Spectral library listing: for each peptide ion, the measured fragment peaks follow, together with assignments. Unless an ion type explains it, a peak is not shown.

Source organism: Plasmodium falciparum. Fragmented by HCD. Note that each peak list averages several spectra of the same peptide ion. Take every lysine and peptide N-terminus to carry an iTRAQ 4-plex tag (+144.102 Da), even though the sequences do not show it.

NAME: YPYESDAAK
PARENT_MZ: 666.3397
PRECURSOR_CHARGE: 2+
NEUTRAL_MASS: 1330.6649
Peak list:
136.076 : 3 imm Y
145.109 : 55 whole tag
233.128 : 12 internal PY-CO
261.123 : 7 internal PY
280.177 : 12 a1
291.215 : 26 y1
293.113 : 1 internal YE
308.172 : 27 b1
362.251 : 12 y2
390.166 : 6 internal PYE
433.289 : 35 y3
477.199 : 2 internal PYES
512.757 : 6 y8 2+
540.293 : 2 a3
548.316 : 7 y4
568.288 : 3 b3
592.224 : 6 internal PYESD
635.348 : 24 y5
663.261 : 3 internal PYESDA
697.332 : 4 b4
746.380 : 4 y6-H2O
764.391 : 18 y6
899.391 : 7 b6
927.454 : 14 y7
970.431 : 3 b7
1006.497 : 7 y8-H2O
1024.507 : 100 y8
1041.469 : 2 b8
$$$$
Estimated probability: 99%

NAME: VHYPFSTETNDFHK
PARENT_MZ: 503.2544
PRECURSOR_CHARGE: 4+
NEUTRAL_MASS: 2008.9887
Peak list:
110.072 : 37 imm H
136.076 : 100 imm Y
145.109 : 27 whole tag
161.092 : 7 internal ST-CO
171.077 : 15 internal ST-H2O
189.087 : 7 internal ST
191.122 : 6 b2 2+
203.103 : 10 internal TE-CO
207.113 : 5 internal FS-CO
213.088 : 7 internal TE-H2O
214.641 : 30 y2 2+
216.098 : 4 internal TN
216.182 : 3 a1
217.098 : 3 internal FS-H2O
217.134 : 40 internal PF-CO
230.078 : 4 internal ND
231.098 : 10 internal TE
235.108 : 5 internal FS
244.178 : 8 b1
245.129 : 9 internal PF
257.140 : 4 internal FH-CO
272.654 : 11 b3 2+
273.136 : 6 internal HY-CO
285.135 : 4 internal FH
288.176 : 10 y3 2+
291.216 : 92 y1
301.131 : 3 internal HY
314.152 : 3 internal PFS-H2O
321.181 : 7 b4 2+
331.126 : 7 internal TND
332.164 : 3 internal PFS
345.689 : 3 y4 2+
353.243 : 6 a2
381.238 : 45 b2
402.711 : 4 y5 2+
410.265 : 4 y2-H2O
428.276 : 43 y2
453.236 : 8 y6 2+
508.752 : 4 y7-H2O 2+
516.307 : 10 a3
544.304 : 23 b3
575.345 : 17 y3
690.372 : 7 y4
804.416 : 6 y5
905.463 : 7 y6
$$$$
Estimated probability: 99%